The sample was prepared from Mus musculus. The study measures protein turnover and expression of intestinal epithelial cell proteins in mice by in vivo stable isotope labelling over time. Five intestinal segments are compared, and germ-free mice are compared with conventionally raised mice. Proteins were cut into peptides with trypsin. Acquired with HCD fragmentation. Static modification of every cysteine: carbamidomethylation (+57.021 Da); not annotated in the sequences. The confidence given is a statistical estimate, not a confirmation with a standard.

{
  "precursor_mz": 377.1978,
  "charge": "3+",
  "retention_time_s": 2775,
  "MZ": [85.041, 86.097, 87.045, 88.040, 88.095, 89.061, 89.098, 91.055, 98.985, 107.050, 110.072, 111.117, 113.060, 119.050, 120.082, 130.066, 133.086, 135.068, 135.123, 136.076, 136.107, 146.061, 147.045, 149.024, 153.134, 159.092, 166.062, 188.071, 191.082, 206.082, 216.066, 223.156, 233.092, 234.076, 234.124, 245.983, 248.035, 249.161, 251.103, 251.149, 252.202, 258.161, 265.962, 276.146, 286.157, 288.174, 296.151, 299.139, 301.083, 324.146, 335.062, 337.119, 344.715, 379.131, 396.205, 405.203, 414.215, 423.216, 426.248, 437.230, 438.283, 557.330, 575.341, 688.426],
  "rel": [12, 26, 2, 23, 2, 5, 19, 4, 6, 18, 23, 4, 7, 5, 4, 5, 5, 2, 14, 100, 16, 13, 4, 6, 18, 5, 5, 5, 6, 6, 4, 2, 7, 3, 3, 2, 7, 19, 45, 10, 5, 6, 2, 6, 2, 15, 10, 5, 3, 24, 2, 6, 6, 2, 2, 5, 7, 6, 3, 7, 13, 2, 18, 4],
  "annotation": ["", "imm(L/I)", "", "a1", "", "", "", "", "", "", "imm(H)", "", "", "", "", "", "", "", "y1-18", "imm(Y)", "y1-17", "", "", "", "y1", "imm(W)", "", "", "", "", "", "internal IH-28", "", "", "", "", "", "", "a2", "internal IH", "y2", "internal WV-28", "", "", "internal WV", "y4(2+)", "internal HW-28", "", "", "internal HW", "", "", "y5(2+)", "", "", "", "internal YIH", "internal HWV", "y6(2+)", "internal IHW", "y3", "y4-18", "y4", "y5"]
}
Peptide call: DYYIHWVK[Label:13C(6)]
Probability: 50%
Other possibilities: DYYLHWVK[Label:13C(6)], probability 50%
Observed mass: 1128.572 Da